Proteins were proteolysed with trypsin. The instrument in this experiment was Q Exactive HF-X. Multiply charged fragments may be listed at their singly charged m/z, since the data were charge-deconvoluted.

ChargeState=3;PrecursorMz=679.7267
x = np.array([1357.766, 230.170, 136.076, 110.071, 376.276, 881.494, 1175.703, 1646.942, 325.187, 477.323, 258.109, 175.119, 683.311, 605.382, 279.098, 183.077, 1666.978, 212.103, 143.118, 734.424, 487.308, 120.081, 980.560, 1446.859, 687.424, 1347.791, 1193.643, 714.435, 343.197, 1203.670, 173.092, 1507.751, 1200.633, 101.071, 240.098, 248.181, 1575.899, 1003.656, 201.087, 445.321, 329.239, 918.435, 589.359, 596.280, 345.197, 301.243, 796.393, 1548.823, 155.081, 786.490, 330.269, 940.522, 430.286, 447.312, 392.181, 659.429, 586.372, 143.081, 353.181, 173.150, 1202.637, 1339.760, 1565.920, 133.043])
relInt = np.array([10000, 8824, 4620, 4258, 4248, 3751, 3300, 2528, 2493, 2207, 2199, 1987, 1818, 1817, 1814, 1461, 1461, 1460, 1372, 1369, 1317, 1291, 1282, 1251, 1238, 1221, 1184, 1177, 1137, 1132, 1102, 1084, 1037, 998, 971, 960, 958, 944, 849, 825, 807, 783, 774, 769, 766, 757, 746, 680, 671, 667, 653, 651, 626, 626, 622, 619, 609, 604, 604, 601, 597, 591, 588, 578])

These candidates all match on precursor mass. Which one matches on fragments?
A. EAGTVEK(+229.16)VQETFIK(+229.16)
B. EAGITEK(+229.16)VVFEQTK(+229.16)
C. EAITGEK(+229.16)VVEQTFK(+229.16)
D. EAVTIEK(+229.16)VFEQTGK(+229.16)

B
Totals of matched b and y ions: 4 for A, 10 for B, 5 for C and 2 for D.

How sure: 0.99
Marked peaks: 376.276 y1; 477.323 y2; 605.382 y3; 734.424 y4; 881.494 y5; 980.560 y6; 1565.920 y9; 1666.978 y10; 201.087 b2; 258.109 b3; 183.077 b2-H2O; 240.098 b3-H2O; 353.181 b4-H2O; 940.522 b7-H2O; 173.092 a2; 343.197 internal AGIT; 586.372 internal EK(+229.16)V; 687.424 internal TEK(+229.16)V; 101.071 imm. Q; 120.081 imm. F; 230.170 cleaved tag